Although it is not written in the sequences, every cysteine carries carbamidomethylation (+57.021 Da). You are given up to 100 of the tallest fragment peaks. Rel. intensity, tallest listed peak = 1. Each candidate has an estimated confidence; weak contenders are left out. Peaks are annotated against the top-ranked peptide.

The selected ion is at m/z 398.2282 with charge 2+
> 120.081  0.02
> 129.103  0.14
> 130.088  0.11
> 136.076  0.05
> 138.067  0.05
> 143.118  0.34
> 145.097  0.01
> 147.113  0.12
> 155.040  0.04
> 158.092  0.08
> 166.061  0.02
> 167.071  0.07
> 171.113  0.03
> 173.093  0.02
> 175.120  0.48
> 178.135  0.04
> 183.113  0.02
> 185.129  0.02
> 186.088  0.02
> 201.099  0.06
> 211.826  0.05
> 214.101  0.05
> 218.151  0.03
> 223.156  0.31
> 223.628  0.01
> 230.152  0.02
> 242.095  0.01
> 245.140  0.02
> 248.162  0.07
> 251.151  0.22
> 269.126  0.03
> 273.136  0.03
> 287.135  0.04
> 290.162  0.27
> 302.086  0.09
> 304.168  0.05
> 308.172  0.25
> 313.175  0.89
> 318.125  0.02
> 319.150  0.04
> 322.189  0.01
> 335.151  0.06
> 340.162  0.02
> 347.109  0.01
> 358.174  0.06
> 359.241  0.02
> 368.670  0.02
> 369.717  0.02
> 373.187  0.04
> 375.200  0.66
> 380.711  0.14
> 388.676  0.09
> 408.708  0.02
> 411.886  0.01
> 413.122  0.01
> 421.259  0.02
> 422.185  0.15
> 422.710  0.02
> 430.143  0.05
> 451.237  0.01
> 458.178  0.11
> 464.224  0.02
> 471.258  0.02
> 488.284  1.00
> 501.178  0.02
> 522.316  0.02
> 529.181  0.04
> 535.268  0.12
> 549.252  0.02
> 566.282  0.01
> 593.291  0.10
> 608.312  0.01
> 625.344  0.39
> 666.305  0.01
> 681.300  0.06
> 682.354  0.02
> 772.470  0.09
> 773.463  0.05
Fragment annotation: 143.118 (a2) | 158.092 (y1-NH3) | 171.113 (b2) | 175.120 (y1) | 185.129 (int(IA)) | 223.156 (int(IH-CO)) | 251.151 (int(IH)) | 287.135 (y2-NH3) | 290.162 (b3-H2O) | 304.168 (y5-H2O 2+) | 308.172 (b3) | 313.175 (y5 2+) | 322.189 (int(HIA)) | 358.174 (y3-NH3) | 369.717 (y6 2+) | 375.200 (y3) | 421.259 (b4) | 471.258 (y4-NH3) | 488.284 (y4) | 608.312 (y5-NH3) | 625.344 (y5)
Candidate peptides:
- GIHIAER (confidence 0.99)
Mods: none; Calculated monoisotopic mass: 794.4399 Da; Error: +2.5 ppm; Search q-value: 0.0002; Species: Brucella abortus; Neutral mass: 794.442 Da

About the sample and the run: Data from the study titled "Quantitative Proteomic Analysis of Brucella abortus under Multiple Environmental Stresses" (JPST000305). This one is from Brucella abortus. The sample: strain: 104-M; material: cells. Peptides were produced with trypsin as the protease. The instrument was Q Exactive.